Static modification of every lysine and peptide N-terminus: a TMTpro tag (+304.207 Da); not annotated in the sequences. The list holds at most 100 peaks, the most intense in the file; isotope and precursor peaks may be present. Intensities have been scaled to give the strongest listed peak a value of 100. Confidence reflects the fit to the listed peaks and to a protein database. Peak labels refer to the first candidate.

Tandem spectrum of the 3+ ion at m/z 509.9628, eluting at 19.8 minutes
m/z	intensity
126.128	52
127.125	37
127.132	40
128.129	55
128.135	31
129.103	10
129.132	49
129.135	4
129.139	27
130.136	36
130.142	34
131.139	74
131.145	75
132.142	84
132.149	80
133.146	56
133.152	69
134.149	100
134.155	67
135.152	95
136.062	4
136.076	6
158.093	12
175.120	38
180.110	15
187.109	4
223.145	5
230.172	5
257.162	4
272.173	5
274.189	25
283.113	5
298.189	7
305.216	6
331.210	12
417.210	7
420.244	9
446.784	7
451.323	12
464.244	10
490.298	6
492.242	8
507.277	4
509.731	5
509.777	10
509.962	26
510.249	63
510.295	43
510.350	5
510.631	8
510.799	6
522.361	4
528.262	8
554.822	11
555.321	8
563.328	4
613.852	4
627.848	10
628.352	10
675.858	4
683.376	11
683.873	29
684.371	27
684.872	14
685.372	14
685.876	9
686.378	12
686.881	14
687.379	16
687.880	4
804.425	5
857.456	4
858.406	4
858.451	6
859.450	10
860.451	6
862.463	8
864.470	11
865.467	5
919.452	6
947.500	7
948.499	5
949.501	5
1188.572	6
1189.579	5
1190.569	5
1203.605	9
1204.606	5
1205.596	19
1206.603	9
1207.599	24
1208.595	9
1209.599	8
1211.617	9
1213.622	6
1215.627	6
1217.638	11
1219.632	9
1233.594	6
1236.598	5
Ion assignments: 175.12 -> y1 +R, 274.19 -> y2 +V, 446.78 -> y5^2 +GKE, 298.19 -> y5^3, 554.82 -> y7^2 +SE, 420.24 -> b1 +D, 507.28 -> b2 +S, 563.33 -> b5^2 +EGK, 627.85 -> b6^2 +E, 158.09 -> y1-17, 257.16 -> y2-17, 509.96 -> prec^3, 305.22 -> cleaved tag, 126.13 -> reporter ion, 127.13 -> reporter ion, 127.13 -> reporter ion, 128.13 -> reporter ion, 128.14 -> reporter ion, 129.13 -> reporter ion, 129.14 -> reporter ion, 129.14 -> reporter ion, 130.14 -> reporter ion, 130.14 -> reporter ion, 131.14 -> reporter ion, 131.15 -> reporter ion, 132.14 -> reporter ion, 132.15 -> reporter ion, 133.15 -> reporter ion, 133.15 -> reporter ion, 134.15 -> reporter ion, 134.16 -> reporter ion, 135.15 -> reporter ion, 510.30 -> prec^3 13C, 510.63 -> prec^3 13C2, 555.32 -> y7^2 13C, 628.35 -> b6^2 13C
Likeliest peptide: DSEGKEVR
Match probability: 99%
Modified residues: only the fixed ones
Elemental formula: C52[13C]14H112N14[15N]4O22
Precursor error: +7.6 ppm
Bond coverage: 6 of 7
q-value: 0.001
Stretches of unproven order: G4-K5

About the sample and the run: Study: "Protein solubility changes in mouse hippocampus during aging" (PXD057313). The biological material was derived from Mus musculus. The sample: run type: fraction series; material: hippocampus; fraction: 27. Proteins were proteolysed with trypsin. Data were collected with HCD fragmentation on Orbitrap Exploris 480.